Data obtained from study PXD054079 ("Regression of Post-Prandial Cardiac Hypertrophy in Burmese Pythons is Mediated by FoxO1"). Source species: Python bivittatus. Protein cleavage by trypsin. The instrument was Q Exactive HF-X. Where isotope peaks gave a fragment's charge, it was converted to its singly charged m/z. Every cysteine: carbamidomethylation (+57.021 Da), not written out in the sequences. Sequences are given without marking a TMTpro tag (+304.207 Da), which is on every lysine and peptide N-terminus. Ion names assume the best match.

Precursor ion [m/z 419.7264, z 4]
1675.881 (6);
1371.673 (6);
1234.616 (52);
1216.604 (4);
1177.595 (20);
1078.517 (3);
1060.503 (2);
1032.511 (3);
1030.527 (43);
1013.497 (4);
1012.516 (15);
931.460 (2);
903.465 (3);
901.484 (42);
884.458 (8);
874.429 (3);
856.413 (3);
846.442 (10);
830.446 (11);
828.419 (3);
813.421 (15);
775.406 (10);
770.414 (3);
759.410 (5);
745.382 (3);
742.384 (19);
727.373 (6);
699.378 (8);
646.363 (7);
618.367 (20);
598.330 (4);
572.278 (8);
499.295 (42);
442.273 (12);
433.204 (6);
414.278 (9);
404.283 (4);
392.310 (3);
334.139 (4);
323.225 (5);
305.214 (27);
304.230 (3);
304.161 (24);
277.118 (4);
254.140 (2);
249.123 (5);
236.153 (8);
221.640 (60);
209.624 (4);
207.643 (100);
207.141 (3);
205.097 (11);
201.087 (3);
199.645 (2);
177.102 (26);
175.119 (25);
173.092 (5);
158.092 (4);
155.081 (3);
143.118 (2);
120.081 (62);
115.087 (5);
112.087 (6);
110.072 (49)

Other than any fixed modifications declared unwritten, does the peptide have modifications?
None to report.

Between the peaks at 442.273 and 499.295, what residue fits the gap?
They sit 57.022 apart, and that matches glycine (G) (residue mass 57.021).

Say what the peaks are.
175.119 [y1 +R]; 304.161 [y2 +E]; 433.204 [y3 +E]; 759.410 [y6 +GLR]; 830.446 [y7 +A]; 901.484 [y8 +A]; 1030.527 [y9 +E]; 1177.595 [y10 +F]; 1234.616 [y11 +G]; 442.273 [b1 +H]; 221.640 [b1^2]; 499.295 [b2 +G]; 646.363 [b3 +F]; 775.406 [b4 +E]; 846.442 [b5 +A]; 158.092 [y1-NH3]; 572.278 [y4-NH3]; 742.384 [y6-NH3]; 813.421 [y7-NH3]; 884.458 [y8-NH3]; 1012.516 [y9-H2O]; 1013.497 [y9-NH3]; 1216.604 [y11-H2O]; 414.278 [a1]; 618.367 [a3]; 1675.881 [parent]; 173.092 [internal-EA-CO]; 177.102 [internal-GF-CO]; 201.087 [internal-EA]; 205.097 [internal-GF]; 249.123 [internal-FE-CO]; 277.118 [internal-FE]; 334.139 [internal-GFE]; 110.072 [imm. H]; 112.087 [imm. R-NH3]; 120.081 [imm. F]; 305.214 [whole tag]

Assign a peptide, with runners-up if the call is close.
1. HGFEAAGLREER (99%)

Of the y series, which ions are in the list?
y1, y2, y3, y6, y7, y8, y9, y10 and y11.

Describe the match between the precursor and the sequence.
Expected m/z 419.7263; deviation +0.1 ppm.